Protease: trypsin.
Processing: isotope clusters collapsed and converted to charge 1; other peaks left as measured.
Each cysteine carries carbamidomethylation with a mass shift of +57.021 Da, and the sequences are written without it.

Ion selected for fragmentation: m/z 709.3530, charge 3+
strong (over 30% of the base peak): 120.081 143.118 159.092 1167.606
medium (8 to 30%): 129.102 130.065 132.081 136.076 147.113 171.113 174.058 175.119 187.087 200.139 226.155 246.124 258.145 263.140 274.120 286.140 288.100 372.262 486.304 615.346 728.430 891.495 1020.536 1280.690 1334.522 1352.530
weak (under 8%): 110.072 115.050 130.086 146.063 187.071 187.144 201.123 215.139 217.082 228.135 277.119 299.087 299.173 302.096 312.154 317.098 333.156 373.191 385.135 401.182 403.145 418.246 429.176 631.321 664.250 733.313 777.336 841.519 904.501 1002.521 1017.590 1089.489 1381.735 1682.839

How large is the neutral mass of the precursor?
The value is 2125.037 Da, the product of (m/z − 1.00728) and 3.

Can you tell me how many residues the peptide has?
Residue count: 18.

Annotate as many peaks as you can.
147.11 y1 +K, 372.26 y3 +PK, 486.30 y4 +N, 615.35 y5 +E, 728.43 y6 +L, 891.50 y7 +Y, 1020.54 y8 +E, 1167.61 y9 +F, 1280.69 y10 +L, 1381.74 y11 +T, 1682.84 y14 +GED, 171.11 b2 +GI, 258.15 b3 +S, 129.10 y1-H2O, 130.09 y1-NH3, 299.17 y5-H2O++, 1002.52 y8-H2O, 143.12 a2, 187.07 int GE, 187.14 int TL-CO, 201.12 int IS, 215.14 int TL, 217.08 int DT, 226.16 int PK, 246.12 int SW-CO, 274.12 int SW, 277.12 int FE, 302.10 int GED, 403.15 int GEDT, 120.08 immonium F, 136.08 immonium Y, 159.09 immonium W

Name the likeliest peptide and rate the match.
GISWGEDTLFEYLENPKK
Est. probability: 99%

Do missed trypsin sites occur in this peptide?
1 found, after K17.